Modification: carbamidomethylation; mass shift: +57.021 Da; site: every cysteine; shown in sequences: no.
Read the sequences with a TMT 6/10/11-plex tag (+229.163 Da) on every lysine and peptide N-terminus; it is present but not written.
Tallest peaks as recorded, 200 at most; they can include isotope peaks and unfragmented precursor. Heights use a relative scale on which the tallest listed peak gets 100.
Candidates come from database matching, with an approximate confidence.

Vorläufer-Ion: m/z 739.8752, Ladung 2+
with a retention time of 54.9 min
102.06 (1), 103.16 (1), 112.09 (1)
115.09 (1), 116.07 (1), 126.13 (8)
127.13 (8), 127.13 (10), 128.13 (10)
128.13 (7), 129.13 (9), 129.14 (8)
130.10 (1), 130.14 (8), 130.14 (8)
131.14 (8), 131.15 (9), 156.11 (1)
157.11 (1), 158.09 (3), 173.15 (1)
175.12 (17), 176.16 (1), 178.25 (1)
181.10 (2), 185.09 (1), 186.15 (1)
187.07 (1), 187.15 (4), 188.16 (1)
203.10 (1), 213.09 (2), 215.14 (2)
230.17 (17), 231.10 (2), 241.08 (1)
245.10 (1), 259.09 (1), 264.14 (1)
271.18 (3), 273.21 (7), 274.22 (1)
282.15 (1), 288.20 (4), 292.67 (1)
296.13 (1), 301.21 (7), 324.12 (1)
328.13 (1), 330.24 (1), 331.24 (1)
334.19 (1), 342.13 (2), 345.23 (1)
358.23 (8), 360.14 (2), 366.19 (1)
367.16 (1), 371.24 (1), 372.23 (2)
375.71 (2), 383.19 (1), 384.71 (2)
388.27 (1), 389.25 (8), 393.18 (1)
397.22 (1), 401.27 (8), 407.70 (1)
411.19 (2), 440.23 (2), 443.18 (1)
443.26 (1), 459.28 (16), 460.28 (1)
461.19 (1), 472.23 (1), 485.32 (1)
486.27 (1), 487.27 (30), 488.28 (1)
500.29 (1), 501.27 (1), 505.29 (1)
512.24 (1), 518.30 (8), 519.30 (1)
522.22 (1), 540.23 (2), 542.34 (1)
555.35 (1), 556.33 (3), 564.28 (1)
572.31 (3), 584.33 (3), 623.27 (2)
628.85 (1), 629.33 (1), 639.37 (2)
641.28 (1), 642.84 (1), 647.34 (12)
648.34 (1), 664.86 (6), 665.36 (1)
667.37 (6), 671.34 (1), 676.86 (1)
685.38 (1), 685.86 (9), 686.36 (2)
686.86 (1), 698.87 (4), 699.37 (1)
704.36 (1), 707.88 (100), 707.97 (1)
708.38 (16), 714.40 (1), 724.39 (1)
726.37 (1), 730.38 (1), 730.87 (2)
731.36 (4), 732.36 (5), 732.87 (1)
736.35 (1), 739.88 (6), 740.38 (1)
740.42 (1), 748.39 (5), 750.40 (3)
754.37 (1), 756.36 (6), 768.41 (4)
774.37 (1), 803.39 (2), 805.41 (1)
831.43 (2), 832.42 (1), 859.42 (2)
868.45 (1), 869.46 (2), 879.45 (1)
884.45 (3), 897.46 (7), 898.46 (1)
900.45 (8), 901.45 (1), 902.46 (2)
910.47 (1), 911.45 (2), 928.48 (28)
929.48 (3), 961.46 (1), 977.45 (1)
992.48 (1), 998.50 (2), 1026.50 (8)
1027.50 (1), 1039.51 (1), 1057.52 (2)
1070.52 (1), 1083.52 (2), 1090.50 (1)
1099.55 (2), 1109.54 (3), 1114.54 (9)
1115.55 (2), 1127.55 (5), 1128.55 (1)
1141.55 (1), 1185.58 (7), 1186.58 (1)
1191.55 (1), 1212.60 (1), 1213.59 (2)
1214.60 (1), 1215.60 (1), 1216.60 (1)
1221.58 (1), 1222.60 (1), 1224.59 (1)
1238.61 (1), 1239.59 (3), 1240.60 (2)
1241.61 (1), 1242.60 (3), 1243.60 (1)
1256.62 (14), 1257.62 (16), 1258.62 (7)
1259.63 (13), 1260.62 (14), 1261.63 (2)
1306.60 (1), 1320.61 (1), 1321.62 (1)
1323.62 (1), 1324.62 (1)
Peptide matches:
1) AGEPM[Oxidation]TEETIR | firm
Error: +4.9 ppm
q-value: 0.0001
Residues the ladder does not order: none
Fragment annotation:
102.06	imm. E
112.09	imm. R-17
126.13	reporter ion
127.13	reporter ion
127.13	reporter ion
128.13	reporter ion
128.13	reporter ion
129.13	reporter ion
129.14	reporter ion
130.14	reporter ion
130.14	reporter ion
131.14	reporter ion
131.15	reporter ion
157.11	y1-18
158.09	y1-17
175.12	y1
230.17	intact tag
271.18	y2-17
273.21	a1
288.20	y2
301.21	b1
330.24	a2
342.13	int(TEE-18)
358.23	b2
360.14	int(TEE)
366.19	y6-17^2+
371.24	y3-18
372.23	y3-17
389.25	y3
459.28	a3
460.28	a3 isotope
461.19	int(TEET)
487.27	b3
488.28	b3 isotope
500.29	y4-18
501.27	y4-17
518.30	y4
519.30	y4 isotope
556.33	a4
584.33	b4
629.33	y5-18
647.34	y5
648.34	y5 isotope
667.37	b5-64
707.88	precursor-64^2+
708.38	precursor-64^2+ isotope
730.38	y6-18
730.87	precursor-18^2+
731.36	b5
739.88	precursor^2+
740.38	precursor^2+ isotope
748.39	y6
768.41	b6-64
831.43	y7-64
832.42	b6
897.46	b7-64
898.46	b7-64 isotope
928.48	y8-64
929.48	y8-64 isotope
961.46	b7
992.48	y8
1026.50	b8-64
1027.50	b8-64 isotope
1057.52	y9-64
1090.50	b8
1114.54	y10-64
1115.55	y10-64 isotope
1127.55	b9-64
1128.55	b9-64 isotope
1191.55	b9

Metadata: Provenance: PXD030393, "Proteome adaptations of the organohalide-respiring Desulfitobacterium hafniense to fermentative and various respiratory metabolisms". The origin of the sample is Desulfitobacterium hafniense DCB-2. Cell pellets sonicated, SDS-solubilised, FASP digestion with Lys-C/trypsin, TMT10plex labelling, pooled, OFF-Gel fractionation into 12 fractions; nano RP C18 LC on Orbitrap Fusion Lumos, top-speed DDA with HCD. The sample: strain: DCB-2; material: cells; extract: OFF-Gel peptide fraction; fraction: 01. Digestion was done with trypsin. Mass spectrometer Orbitrap Fusion Lumos, fragmentation HCD.